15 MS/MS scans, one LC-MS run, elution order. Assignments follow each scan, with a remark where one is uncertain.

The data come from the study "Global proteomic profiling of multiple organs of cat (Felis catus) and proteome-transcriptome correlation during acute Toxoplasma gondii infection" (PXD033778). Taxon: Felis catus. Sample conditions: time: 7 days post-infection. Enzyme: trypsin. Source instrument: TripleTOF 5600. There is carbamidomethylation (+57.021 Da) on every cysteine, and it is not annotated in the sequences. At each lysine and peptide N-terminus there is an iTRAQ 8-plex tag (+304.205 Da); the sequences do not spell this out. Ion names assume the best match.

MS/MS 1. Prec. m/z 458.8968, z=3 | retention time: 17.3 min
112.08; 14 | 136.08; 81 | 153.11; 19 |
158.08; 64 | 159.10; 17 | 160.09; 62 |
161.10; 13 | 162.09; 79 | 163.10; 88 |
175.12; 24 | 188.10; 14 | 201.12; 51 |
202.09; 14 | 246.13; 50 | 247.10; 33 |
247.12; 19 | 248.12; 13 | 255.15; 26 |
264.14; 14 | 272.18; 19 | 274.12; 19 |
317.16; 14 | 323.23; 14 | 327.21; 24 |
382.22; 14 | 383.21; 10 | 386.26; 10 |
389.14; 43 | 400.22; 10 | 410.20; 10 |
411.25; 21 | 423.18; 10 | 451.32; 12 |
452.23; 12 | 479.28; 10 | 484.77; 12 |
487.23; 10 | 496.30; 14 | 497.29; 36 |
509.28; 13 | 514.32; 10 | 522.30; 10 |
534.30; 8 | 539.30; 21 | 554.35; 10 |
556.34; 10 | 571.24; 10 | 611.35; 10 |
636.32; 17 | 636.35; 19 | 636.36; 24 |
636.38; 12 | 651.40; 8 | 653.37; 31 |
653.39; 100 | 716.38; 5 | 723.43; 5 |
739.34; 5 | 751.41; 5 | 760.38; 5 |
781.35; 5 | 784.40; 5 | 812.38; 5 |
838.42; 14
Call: unidentified

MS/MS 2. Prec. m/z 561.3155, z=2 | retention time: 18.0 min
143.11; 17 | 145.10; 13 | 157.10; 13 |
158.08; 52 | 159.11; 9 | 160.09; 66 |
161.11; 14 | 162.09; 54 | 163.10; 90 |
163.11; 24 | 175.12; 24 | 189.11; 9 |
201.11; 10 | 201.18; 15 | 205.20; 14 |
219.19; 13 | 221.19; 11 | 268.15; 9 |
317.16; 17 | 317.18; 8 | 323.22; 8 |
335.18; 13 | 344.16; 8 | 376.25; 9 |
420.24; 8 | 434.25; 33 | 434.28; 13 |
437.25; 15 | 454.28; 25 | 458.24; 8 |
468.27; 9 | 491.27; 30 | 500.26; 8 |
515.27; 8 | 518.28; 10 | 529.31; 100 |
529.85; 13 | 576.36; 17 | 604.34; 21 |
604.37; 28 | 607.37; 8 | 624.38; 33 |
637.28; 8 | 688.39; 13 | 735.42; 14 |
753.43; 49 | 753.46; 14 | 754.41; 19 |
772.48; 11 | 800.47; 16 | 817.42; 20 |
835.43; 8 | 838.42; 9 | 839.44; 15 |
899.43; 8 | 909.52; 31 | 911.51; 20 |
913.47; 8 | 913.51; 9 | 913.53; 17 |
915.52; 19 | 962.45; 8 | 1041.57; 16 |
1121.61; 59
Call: not identified

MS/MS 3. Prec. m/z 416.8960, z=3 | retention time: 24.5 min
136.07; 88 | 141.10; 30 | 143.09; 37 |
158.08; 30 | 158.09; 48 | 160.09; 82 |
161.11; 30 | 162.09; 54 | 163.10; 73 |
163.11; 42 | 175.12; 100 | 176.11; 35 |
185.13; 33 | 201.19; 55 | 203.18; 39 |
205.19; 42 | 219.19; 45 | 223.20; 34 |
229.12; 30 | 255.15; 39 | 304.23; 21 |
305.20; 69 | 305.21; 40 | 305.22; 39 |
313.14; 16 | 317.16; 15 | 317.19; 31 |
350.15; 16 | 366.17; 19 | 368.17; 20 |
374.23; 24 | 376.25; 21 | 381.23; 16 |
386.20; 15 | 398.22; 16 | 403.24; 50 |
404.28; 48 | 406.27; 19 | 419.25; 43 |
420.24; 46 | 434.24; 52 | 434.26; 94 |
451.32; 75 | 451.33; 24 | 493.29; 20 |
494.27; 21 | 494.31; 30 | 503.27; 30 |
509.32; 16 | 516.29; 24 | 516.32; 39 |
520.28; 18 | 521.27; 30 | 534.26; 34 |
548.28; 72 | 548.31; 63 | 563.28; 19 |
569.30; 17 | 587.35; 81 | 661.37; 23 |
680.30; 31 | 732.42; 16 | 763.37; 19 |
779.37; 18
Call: no reliable match

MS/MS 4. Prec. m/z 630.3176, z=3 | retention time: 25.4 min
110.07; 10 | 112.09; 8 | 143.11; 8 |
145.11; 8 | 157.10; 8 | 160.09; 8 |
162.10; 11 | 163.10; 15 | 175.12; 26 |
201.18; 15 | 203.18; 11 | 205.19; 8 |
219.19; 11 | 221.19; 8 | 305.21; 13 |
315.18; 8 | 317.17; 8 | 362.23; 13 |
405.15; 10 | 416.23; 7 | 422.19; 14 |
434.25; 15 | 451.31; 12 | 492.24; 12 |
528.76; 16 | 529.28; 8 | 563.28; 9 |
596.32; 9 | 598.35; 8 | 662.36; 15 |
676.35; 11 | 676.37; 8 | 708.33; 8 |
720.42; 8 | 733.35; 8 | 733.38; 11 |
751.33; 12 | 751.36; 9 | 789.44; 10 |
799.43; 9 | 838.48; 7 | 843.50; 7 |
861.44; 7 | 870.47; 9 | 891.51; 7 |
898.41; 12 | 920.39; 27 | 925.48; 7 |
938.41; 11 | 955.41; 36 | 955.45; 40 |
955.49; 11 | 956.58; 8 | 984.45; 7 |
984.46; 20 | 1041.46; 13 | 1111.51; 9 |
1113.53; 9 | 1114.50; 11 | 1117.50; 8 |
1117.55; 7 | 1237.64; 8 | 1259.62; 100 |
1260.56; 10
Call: no confident match

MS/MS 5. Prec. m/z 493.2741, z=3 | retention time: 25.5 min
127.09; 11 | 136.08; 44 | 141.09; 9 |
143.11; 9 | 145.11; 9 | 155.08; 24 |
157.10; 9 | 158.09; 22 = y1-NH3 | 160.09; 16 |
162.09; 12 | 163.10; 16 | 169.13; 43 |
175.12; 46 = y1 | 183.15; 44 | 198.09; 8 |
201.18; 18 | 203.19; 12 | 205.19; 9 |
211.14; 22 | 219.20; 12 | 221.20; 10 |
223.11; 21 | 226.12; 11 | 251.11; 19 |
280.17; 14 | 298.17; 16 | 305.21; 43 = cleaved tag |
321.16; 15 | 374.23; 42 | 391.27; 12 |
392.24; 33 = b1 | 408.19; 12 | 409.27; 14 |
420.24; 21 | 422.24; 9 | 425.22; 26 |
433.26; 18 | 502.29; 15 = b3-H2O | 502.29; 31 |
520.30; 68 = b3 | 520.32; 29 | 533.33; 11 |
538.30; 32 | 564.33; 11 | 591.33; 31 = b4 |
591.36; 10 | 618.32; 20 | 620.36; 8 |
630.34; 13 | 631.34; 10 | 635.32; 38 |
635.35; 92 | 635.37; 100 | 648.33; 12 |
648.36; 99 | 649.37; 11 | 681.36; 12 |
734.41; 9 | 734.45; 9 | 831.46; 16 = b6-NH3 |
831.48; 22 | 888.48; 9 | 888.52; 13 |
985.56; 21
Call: SAGATRNNRAR
Estimated probability: 35%

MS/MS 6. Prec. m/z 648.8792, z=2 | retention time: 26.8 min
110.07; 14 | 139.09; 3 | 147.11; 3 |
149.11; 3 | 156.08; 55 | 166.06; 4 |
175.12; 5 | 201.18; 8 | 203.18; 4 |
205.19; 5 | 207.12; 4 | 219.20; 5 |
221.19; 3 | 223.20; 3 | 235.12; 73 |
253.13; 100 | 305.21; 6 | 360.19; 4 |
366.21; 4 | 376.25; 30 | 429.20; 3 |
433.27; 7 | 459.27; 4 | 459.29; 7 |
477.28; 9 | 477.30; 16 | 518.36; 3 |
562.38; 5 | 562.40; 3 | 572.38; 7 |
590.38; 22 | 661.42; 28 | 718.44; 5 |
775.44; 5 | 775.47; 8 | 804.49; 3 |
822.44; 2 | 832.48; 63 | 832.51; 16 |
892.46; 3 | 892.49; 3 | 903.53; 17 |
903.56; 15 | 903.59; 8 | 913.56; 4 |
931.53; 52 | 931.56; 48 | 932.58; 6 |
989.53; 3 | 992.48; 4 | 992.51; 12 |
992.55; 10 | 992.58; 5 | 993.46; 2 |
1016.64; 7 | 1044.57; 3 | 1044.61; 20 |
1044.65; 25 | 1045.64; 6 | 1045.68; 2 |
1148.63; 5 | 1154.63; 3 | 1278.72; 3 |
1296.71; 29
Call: none found

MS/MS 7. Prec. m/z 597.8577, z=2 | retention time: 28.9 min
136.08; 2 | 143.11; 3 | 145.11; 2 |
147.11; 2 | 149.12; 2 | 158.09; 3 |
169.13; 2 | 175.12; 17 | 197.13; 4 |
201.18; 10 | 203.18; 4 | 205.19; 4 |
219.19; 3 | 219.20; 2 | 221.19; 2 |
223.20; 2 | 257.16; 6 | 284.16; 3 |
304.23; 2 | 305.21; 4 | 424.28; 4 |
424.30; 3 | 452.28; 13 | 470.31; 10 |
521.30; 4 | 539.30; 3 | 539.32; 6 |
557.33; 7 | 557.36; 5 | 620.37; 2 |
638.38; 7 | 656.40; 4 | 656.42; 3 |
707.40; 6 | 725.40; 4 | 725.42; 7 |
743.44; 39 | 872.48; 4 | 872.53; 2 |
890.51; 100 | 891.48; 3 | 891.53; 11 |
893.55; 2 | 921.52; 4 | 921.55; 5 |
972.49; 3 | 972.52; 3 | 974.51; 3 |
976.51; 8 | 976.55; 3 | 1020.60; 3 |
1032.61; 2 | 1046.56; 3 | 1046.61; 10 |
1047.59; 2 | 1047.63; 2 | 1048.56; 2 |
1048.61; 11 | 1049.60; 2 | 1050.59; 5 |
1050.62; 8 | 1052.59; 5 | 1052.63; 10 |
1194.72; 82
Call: not identified

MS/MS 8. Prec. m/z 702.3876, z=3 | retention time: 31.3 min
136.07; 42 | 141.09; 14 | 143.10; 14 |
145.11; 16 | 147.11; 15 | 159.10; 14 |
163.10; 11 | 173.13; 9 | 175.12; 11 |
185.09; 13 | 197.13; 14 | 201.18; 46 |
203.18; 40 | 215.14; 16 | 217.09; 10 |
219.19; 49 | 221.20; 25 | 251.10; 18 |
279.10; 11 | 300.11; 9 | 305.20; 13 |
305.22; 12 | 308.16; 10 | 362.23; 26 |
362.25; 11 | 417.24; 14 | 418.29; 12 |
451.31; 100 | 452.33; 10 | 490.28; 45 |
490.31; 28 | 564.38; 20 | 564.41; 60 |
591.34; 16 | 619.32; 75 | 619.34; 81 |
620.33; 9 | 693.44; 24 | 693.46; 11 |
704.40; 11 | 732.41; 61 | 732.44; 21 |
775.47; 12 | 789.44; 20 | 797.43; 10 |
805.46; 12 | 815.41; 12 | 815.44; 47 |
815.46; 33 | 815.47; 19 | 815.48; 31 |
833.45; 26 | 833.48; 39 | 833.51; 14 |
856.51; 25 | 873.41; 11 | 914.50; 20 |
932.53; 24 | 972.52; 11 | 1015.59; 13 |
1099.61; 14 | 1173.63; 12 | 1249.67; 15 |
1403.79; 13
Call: no peptide assigned

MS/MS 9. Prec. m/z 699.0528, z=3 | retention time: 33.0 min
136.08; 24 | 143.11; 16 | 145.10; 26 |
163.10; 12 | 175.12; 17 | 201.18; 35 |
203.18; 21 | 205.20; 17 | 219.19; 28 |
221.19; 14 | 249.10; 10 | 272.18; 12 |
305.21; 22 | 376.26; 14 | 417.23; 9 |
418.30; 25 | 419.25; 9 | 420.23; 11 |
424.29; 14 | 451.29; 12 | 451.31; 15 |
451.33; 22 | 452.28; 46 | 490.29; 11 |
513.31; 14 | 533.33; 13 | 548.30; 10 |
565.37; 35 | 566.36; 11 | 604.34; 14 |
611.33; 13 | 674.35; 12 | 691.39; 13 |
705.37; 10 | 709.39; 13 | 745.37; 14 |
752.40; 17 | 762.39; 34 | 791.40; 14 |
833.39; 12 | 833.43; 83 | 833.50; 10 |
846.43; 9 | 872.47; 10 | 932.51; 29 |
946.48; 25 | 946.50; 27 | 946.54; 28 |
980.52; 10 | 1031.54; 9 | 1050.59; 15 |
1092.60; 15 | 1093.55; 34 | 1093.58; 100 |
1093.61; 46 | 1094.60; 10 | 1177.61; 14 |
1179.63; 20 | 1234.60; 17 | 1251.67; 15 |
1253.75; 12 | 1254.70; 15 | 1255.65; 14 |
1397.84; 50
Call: none found

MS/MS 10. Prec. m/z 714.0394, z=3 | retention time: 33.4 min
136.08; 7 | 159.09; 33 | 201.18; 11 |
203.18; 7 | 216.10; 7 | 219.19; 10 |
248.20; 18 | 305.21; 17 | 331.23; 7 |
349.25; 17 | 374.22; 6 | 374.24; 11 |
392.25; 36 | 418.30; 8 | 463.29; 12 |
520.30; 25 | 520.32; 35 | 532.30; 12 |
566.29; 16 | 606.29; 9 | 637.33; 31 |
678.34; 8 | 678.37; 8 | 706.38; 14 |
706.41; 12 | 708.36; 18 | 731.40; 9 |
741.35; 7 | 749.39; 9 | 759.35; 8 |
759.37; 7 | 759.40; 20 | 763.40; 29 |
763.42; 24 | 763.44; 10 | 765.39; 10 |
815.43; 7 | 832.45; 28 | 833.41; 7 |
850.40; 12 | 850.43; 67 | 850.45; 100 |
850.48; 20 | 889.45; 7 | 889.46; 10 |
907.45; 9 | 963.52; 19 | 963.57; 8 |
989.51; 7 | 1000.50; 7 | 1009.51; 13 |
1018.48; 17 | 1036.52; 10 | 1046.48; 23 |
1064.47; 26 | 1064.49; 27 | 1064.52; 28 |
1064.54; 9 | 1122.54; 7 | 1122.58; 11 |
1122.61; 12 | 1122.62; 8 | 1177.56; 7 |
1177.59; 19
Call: no reliable match

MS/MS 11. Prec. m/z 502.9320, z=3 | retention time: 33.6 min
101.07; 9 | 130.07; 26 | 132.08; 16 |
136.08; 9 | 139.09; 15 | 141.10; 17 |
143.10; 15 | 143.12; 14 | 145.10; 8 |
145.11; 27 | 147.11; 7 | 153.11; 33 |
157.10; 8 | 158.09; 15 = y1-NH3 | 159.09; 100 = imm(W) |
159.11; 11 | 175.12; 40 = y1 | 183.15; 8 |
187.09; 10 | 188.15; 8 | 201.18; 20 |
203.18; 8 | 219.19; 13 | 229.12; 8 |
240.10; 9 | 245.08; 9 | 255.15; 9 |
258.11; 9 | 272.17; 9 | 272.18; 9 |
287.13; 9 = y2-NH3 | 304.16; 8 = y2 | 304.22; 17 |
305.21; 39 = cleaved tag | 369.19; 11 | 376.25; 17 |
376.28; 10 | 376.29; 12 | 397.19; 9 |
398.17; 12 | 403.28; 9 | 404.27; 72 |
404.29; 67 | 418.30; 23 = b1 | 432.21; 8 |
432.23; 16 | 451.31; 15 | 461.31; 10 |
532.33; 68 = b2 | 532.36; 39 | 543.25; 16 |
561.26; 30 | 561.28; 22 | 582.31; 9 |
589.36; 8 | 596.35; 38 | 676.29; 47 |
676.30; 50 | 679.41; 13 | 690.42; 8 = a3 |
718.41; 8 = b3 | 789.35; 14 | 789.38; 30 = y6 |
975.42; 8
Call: LNWENLEER
Estimated probability: 50%

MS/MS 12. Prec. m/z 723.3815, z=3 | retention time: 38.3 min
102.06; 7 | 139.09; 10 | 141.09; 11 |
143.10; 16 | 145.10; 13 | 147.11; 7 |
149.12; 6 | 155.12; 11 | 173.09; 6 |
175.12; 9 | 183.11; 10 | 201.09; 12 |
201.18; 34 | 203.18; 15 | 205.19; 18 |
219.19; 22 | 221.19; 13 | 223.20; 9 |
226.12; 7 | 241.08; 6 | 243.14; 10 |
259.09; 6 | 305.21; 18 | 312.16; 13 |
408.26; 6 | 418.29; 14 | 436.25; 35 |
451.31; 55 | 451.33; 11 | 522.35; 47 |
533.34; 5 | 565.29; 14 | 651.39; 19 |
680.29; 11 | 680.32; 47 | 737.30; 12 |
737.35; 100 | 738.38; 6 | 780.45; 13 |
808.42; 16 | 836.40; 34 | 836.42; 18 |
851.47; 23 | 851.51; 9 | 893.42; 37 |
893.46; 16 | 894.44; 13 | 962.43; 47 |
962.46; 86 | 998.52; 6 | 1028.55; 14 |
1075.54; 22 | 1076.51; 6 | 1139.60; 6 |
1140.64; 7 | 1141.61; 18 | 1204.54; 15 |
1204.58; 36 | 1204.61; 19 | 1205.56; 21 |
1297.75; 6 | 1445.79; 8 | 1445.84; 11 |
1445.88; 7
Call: no reliable match

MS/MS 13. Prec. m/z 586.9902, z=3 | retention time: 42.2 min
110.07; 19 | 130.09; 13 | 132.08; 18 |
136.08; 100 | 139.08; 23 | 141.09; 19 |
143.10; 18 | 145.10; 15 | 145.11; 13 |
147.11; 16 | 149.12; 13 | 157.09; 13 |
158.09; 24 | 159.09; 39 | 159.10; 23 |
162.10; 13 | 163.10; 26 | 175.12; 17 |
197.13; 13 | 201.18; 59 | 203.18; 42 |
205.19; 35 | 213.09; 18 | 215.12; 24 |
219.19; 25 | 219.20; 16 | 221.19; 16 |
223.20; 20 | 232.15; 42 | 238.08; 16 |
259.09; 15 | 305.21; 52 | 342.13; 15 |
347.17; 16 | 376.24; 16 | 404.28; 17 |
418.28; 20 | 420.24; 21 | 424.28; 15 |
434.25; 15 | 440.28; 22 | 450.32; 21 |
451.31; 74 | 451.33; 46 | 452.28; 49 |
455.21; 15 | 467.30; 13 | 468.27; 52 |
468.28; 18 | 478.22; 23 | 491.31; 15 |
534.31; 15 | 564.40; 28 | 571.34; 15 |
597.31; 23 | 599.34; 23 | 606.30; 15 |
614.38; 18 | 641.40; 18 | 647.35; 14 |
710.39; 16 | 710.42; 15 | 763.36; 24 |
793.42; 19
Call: unknown

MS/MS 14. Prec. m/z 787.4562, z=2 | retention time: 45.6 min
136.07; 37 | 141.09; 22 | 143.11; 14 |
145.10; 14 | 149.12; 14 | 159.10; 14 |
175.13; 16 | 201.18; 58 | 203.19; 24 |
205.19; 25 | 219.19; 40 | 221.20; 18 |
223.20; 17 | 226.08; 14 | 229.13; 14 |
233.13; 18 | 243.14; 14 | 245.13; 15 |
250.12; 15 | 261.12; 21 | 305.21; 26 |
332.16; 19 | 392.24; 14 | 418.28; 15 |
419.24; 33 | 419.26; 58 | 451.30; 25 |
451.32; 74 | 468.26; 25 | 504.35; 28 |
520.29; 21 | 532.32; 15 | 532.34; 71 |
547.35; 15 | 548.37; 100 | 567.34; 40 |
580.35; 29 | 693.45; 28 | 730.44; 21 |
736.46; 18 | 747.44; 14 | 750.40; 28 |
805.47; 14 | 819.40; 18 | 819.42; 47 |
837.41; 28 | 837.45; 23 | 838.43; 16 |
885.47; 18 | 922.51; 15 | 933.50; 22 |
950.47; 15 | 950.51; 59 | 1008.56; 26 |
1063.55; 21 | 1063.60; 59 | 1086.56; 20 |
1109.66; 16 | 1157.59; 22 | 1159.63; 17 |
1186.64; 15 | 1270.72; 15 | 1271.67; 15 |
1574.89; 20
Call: not identified

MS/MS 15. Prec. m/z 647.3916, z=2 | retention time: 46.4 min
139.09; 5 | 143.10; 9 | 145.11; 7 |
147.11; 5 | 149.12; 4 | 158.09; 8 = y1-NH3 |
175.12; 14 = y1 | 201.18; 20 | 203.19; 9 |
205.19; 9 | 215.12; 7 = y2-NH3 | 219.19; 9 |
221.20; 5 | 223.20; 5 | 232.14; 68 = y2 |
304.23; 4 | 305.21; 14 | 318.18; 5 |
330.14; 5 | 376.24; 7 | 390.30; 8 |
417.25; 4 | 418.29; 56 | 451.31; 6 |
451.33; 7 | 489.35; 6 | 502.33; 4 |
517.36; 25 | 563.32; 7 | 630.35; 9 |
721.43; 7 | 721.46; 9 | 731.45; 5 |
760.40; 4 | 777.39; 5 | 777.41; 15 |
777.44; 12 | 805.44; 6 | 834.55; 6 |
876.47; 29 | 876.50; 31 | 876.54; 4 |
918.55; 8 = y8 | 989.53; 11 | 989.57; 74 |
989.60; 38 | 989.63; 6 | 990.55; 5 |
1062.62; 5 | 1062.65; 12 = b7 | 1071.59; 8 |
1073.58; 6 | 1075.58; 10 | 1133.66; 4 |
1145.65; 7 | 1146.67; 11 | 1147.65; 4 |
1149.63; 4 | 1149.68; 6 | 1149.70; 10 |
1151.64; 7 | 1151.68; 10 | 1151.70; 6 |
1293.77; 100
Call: ALRGRGFGR
Estimated probability: 20%
Also possible: IRIFLDGR (5%); IRIFDLGR (5%)